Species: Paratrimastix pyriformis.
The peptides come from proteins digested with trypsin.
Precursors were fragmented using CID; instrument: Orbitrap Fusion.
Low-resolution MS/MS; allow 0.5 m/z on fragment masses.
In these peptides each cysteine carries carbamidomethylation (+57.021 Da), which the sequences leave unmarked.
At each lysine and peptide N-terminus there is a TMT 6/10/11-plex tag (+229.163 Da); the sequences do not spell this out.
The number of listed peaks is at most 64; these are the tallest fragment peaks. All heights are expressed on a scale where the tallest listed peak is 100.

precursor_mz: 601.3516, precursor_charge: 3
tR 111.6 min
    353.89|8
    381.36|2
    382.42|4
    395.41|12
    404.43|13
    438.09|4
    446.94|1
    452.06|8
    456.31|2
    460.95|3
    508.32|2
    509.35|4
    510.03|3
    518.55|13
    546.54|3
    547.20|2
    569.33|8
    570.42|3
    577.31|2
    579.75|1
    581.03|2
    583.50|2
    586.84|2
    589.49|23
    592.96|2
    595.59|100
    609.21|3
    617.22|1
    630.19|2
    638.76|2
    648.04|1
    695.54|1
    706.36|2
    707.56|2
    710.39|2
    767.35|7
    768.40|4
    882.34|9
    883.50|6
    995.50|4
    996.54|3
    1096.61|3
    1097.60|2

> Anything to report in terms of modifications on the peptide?
The answer is no.

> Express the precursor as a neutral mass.
1801.033 Da [(m/z − 1.00728) × 3].

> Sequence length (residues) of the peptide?
Length: 14 residues.

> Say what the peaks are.
| m/z | ion |
|---|---|
| 609.21 | y5 |
| 710.39 | y6 |
| 767.35 | y7 |
| 882.34 | y8 |
| 995.50 | y9 |
| 1096.61 | y10 |
| 456.31 | b2 |
| 569.33 | b3 |
| 706.36 | b4 |
| 353.89 | b4(2+) |
| 404.43 | b5(2+) |
| 460.95 | b6(2+) |
| 518.55 | b7(2+) |
| 509.35 | b7-18(2+) |
| 395.41 | b5-18(2+) or y3 |
| 595.59 | precursor-18(3+) |
| 570.42 | b3 iso1 |
| 768.40 | y7 iso1 |
| 883.50 | y8 iso1 |
| 996.54 | y9 iso1 |
| 1097.60 | y10 iso1 |

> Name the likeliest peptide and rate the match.
ILLHTLDGTTLGYR - 0.99

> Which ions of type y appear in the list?
y5, y6, y7, y8, y9 and y10.